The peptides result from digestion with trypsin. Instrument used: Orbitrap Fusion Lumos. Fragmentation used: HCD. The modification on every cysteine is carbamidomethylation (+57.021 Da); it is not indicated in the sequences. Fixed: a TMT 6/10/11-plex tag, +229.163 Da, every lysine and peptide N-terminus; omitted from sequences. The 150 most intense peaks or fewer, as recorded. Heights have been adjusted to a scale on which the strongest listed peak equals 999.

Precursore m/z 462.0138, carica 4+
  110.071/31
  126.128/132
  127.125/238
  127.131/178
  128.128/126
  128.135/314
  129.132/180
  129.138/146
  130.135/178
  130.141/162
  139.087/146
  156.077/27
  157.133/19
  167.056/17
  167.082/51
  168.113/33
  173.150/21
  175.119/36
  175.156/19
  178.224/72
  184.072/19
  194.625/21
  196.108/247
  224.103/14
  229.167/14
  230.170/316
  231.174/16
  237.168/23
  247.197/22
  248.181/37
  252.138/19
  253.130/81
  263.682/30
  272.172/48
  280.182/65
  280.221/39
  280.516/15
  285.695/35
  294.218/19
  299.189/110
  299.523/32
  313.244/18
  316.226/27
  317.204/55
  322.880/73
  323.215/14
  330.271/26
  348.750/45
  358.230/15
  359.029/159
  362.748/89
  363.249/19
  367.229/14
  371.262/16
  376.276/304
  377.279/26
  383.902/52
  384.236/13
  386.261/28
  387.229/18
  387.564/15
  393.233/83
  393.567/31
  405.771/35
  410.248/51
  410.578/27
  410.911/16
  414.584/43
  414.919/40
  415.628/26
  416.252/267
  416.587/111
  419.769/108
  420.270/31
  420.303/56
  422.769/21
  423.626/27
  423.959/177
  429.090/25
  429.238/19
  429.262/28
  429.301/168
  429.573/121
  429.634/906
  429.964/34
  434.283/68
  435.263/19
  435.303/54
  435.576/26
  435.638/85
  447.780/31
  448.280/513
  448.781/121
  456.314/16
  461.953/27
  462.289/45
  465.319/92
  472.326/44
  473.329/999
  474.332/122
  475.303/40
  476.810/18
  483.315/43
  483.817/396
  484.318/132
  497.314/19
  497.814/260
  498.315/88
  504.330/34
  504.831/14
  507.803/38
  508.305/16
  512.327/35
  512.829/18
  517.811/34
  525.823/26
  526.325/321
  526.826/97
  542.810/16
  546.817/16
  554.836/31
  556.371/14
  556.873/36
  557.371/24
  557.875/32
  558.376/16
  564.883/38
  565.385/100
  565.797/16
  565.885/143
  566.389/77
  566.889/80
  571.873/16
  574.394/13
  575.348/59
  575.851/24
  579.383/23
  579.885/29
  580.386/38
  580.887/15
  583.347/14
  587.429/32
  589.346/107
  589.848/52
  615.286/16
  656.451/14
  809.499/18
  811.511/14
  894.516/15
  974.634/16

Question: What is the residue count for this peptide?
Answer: Its length is 11 residues.

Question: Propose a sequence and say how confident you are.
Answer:
  KHNGVGGS[+79.9663]PPK [0.99]

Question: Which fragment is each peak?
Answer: y2 473.329, b4 2+ 448.280, b6 2+ 526.325, whole tag 230.170, reporter ion 128.135, y1 376.276, b5 2+ 497.814, reporter ion 127.125, reporter ion 129.132, reporter ion 127.131, reporter ion 130.135, reporter ion 130.141, reporter ion 129.138, reporter ion 126.128, reporter ion 128.128, y2 iso1 474.332, b4 2+ iso1 448.781, b4 3+ 299.189, b3 2+ 419.769, b8-H3PO4 2+ 589.346, b6 2+ iso1 526.826, b2 2+ 362.748, b5 2+ iso1 498.315, b3 3+ 280.182, b8-H3PO4 2+ iso1 589.848, y3 2+ 285.695, b6-NH3 2+ 517.811, b1 587.429, b4 3+ iso1 299.523, Imm-H 110.071, b3 2+ iso1 420.270, b7 2+ 554.836, y1 iso1 377.279, y2 2+ 237.168, b2 2+ iso1 363.249, b1 2+ 294.218, whole tag iso1 231.174, b3 3+ iso1 280.516

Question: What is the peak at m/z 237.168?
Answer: That peak, m/z 237.168, is y2 2+: the last 2 residues (PK), charge 2+.

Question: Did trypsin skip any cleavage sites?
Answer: Cleavage was missed after K1, for a total of 1.